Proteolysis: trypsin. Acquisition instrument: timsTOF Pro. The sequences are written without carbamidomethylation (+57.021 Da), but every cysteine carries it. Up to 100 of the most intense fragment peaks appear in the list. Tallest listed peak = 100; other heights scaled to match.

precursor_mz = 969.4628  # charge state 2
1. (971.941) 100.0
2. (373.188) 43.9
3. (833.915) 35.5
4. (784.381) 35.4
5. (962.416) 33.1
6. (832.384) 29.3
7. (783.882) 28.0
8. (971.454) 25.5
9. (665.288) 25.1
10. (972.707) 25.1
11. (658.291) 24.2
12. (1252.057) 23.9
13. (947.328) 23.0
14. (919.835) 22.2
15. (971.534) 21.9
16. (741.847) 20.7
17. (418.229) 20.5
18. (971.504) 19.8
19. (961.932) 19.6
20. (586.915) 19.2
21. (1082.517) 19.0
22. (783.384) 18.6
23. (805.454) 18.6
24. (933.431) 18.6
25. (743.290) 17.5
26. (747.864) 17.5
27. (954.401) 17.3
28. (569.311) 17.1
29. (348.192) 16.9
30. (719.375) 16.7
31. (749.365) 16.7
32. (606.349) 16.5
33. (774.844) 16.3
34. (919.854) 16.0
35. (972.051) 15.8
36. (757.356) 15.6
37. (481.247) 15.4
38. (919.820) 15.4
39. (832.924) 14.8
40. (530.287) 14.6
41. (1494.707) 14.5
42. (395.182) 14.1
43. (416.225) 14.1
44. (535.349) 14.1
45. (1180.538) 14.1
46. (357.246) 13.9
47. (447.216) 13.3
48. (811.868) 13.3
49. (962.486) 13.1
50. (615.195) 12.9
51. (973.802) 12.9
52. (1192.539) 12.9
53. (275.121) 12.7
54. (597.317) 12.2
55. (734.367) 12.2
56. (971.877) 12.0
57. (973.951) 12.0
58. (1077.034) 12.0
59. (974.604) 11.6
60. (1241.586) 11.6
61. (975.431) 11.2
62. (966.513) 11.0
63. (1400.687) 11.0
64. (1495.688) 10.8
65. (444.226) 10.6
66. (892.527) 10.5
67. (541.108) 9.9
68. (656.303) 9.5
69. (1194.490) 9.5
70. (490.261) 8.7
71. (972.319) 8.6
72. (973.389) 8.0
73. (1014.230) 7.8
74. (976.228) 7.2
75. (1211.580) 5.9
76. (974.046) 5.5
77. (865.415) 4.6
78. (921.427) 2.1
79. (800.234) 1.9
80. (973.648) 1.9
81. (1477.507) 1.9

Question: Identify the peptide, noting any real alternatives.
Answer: CIVAPDTVIHCEGEPIK [near certain, 99%]

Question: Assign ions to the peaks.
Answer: 357.246 y3 | 373.188 b3 | 444.226 b4 | 656.303 b6 | 747.864 y13++ | 757.356 b7 | 783.384 y14++ | 783.882 y14++ M+1 | 784.381 y14++ M+2 | 832.384 y7 | 832.924 y15++ | 1082.517 y9 | 1494.707 y13

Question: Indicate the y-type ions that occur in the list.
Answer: y3, y7, y9, y13, y14 and y15.